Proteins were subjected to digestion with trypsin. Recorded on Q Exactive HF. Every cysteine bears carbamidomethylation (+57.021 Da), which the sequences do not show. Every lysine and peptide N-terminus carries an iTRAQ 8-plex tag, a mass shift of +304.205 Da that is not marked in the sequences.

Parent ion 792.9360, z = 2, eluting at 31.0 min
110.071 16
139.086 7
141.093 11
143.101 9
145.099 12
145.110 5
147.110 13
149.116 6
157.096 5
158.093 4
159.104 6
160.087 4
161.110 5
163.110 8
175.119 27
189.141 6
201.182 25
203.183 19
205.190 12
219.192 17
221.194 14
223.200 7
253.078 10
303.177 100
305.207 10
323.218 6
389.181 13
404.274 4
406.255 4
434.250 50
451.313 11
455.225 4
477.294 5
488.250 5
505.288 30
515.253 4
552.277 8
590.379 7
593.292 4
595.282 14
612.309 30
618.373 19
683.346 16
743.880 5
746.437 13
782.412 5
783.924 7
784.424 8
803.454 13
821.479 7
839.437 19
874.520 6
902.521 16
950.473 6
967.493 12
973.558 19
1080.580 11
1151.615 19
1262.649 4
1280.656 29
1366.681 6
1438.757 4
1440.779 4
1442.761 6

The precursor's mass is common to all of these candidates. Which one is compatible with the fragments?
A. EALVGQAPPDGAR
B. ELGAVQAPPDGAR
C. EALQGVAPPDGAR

Option: C; peptide: EALQGVAPPDGAR. Matched b and y ions stand at 13 for A, 9 for B and 17 for C.

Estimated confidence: almost certain, 99%
Peak labels: [(157.096, "internal-GV"), (158.093, "y1-NH3+"), (175.119, "y1+"), (303.177, "y3+"), (406.255, "a1+"), (434.250, "b1+"), (477.294, "a2+"), (505.288, "b2+"), (515.253, "y5+"), (590.379, "a3+"), (595.282, "y6-NH3+"), (612.309, "y6+"), (618.373, "b3+"), (683.346, "y7+"), (746.437, "b4+"), (782.412, "y8+"), (783.924, "prec-H2O++"), (784.424, "prec-NH3++"), (803.454, "b5+"), (839.437, "y9+"), (902.521, "b6+"), (950.473, "y10-NH3+"), (967.493, "y10+"), (973.558, "b7+"), (1080.580, "y11+"), (1151.615, "y12+")]